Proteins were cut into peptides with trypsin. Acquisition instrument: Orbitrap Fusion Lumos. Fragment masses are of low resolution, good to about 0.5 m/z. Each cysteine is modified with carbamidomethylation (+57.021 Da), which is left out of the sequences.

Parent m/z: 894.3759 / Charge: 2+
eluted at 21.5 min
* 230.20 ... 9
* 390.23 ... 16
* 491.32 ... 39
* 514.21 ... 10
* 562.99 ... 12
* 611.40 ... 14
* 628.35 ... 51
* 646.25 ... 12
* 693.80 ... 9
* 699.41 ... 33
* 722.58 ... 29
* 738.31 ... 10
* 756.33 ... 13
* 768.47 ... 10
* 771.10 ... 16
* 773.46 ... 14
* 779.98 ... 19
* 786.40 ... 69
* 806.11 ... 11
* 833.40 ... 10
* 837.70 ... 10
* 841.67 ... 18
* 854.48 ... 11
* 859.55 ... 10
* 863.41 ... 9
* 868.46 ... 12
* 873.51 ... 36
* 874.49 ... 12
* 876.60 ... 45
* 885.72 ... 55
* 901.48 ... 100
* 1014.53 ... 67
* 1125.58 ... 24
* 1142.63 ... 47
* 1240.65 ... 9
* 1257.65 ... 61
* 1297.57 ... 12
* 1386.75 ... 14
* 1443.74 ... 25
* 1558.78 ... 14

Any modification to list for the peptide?
None.

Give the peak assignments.
- y3, 390.23
- y4, 491.32
- y5, 628.35
- y6, 699.41
- y7, 786.40
- y8, 901.48
- y9, 1014.53
- y10, 1142.63
- y11, 1257.65
- y12, 1386.75
- y12++, 693.80
- y13, 1443.74
- y13++, 722.58
- y14, 1558.78
- y14++, 779.98
- y15++, 837.70
- b2, 230.20
- b6, 646.25
- b12, 1297.57
- y5-NH3, 611.40
- y7-H2O, 768.47
- y10-NH3, 1125.58
- y10-H2O++, 562.99
- y11-NH3, 1240.65
- y14-H2O++, 771.10
- b5-NH3, 514.21
- b7-H2O, 756.33
- parent-H2O++, 885.72

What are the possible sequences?
NDDGEDQLDSAHTTNR
ID confidence: very high, 99%

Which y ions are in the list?
y3, y4, y5, y6, y7, y8, y9, y10, y11, y12, y13, y14 and y15.